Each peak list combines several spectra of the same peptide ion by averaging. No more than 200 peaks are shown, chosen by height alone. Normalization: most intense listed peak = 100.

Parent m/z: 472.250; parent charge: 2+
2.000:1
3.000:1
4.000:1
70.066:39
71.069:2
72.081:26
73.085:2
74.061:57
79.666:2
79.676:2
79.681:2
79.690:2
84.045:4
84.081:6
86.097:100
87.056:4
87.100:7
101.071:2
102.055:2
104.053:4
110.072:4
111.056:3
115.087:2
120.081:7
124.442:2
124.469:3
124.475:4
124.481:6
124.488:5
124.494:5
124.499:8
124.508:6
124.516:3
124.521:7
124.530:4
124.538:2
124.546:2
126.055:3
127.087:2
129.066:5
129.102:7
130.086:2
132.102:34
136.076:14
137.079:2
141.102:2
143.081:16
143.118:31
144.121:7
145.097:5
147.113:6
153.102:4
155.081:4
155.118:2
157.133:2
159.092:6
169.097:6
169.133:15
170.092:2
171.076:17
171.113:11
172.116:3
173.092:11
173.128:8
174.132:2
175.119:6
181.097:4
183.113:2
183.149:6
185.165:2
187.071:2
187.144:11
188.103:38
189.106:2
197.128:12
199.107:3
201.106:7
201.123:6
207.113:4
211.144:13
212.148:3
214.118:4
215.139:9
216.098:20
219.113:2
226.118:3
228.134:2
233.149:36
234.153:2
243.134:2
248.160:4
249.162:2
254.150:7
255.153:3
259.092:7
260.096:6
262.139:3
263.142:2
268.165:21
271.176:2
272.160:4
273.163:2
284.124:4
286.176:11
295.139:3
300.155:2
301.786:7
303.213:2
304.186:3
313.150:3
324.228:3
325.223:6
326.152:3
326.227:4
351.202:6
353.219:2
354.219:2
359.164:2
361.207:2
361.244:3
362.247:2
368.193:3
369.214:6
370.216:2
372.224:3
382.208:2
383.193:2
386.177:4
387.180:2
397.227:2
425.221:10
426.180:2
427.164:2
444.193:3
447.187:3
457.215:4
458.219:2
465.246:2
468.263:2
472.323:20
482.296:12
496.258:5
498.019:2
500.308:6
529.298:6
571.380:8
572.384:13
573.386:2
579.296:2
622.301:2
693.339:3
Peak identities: 132.102 [y1 +L], 233.149 [y2 +T], 304.186 [y3 +A], 500.308 [y5 +PV], 216.098 [b2 +NT], 313.150 [b3 +P], 444.193 [b4 +M], 215.139 [y2-H2O], 286.176 [y3-H2O], 482.296 [y5-H2O], 295.139 [b3-H2O], 426.180 [b4-H2O], 427.164 [b4-NH3], 622.301 [b6-H2O], 693.339 [b7-H2O], 87.056 [a1], 188.103 [a2], 254.150 [VAT-H2O internal], 268.165 [PVA internal], 272.160 [VAT internal], 326.152 [PMP internal], 369.214 [PVAT internal], 425.221 [PMPV internal], 496.258 [PMPVA internal], 70.066 [imm(P)], 72.081 [imm(V)], 74.061 [imm(T)], 86.097 [imm(L/I)], 104.053 [imm(M)], 71.069 [imm(P) iso1], 73.085 [imm(V) iso1], 87.100 [imm(L/I) iso1], 189.106 [a2 iso1], 234.153 [y2 iso1], 273.163 [VAT internal iso1], 370.216 [PVAT internal iso1]
Candidate sequences:
- NTPMPVATL (99%)
Explained intensity: 48%
Protein: Peptide methionine sulfoxide reductase MsrA (msrA, P0A744)
Stretches of unproven order: N1-T2, P5-V6

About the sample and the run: The sample originates from Escherichia coli. Method used for fragmentation: HCD.